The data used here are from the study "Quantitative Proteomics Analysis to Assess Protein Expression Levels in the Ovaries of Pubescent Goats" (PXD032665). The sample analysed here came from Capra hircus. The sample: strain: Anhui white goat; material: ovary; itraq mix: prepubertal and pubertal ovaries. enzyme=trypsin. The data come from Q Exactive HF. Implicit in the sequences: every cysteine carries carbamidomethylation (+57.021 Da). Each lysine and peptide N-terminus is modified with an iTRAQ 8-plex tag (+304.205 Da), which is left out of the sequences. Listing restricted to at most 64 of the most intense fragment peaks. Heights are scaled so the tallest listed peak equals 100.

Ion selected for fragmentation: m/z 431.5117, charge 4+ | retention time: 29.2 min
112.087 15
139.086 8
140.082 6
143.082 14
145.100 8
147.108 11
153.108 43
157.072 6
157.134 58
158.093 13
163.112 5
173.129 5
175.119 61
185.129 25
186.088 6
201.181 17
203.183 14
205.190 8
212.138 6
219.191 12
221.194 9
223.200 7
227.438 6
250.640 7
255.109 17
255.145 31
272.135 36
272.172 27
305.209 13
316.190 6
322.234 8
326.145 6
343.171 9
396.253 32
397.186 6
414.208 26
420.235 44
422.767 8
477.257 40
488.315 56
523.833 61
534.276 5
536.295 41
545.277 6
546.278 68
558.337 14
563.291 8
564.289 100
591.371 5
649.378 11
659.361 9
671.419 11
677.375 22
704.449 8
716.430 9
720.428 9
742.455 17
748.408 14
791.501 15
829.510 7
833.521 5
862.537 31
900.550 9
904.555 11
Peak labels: 175.119 -> y1, 272.172 -> y2, 791.501 -> y4, 396.253 -> y4^2, 862.537 -> y5, 488.315 -> y6^2, 523.833 -> y7^2, 420.235 -> b1, 477.257 -> b2, 564.289 -> b3, 677.375 -> b4, 748.408 -> b5, 158.093 -> y1-NH3, 255.145 -> y2-NH3, 422.767 -> y5-H2O^2, 546.278 -> b3-H2O, 659.361 -> b4-H2O, 536.295 -> a3, 649.378 -> a4, 157.134 -> internal IA-CO, 185.129 -> internal IA, 591.371 -> internal ASK, 112.087 -> Imm-R-NH3, 305.209 -> whole tag
Best candidate: DGSIAIASKPR [99%]
Mods: only the fixed ones
Molecular formula: C61[13C]14H131N21[15N]2O22
Calculated monoisotopic mass: 1722.0249 Da
Mass error: -4.2 ppm
Matched intensity: 65%
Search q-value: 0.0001
From protein: Succinyl-CoA:3-ketoacid-coenzyme A transferase (OXCT1, A0A452EB10)
Order taken from the database: S8-K9